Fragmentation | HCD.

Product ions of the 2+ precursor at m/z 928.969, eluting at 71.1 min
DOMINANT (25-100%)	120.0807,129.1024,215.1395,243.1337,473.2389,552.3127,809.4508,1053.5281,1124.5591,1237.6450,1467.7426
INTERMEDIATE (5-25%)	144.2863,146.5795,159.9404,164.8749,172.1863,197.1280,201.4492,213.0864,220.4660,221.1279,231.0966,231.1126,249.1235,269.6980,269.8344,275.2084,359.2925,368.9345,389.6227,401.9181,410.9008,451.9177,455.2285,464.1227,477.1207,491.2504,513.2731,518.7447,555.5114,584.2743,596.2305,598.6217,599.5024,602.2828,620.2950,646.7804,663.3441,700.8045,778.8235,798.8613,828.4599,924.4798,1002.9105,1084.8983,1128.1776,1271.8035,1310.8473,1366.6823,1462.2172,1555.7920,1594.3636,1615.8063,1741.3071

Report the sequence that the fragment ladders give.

For precursor m/z 928.969 and charge 2+: neutral mass 1855.923 Da.

y ions, from the C-terminus, starting at water plus a proton (19.018):
y2 275.2084: +256.1906 = maybe K + K
y4 552.3127: +277.1043 = a gap, perhaps N + Y
y6 809.4508: +257.1381 = a gap, perhaps E + K, or R + T
y7 924.4798: +115.0290 = D
y8 1053.5281: +129.0483 = E
y9 1124.5591: +71.0310 = A
y10 1237.6450: +113.0859 = L/I
y11 1366.6823: +129.0373 = E
y12 1467.7426: +101.0603 = T
Mass difference, last y ion to MH+: 389.19 = unidentified residues

From the N-terminus, the b series, with one proton (1.007) as its origin:
b2 243.1337: +242.1264 = a gap, perhaps E + L/I, or K + N
b4 491.2504: +248.1167 = a gap, perhaps F + T
b5 620.2950: +129.0446 = E

Between the cleavages of b 243.1337 and y 1467.7426, by the precursor mass: 147.06 = F

The steps fix [gap 242.1264]FTELAED[gap 257.1381][gap 277.1043][gap 256.1906], where a mass stands for residues that they leave open. L stands for leucine or isoleucine, which have the same mass.

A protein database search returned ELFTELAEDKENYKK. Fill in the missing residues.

- EL: calculated 242.127, observed 242.1264
- KE: calculated 257.138, observed 257.1381
- NY: calculated 277.106, observed 277.1043
- KK: calculated 256.190, observed 256.1906
Its calculated mass is 1855.920 Da, and the precursor gives 1855.923.

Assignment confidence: 99%
Identified fragments: 120.08: imm(F) | 129.10: y1-H2O | 213.09: int(TE-H2O) | 215.14: a2 | 221.13: int(FT-CO) | 231.10: int(TE) | 231.11: int(FT-H2O) | 243.13: b2 | 249.12: int(FT) | 275.21: y2 | 473.24: b4-H2O | 491.25: b4 | 518.74: y8-NH3++ | 552.31: y4 | 602.28: b5-H2O | 620.30: b5 | 663.34: y5-H2O | 809.45: y6 | 924.48: y7 | 1053.53: y8 | 1124.56: y9 | 1237.65: y10 | 1366.68: y11 | 1467.74: y12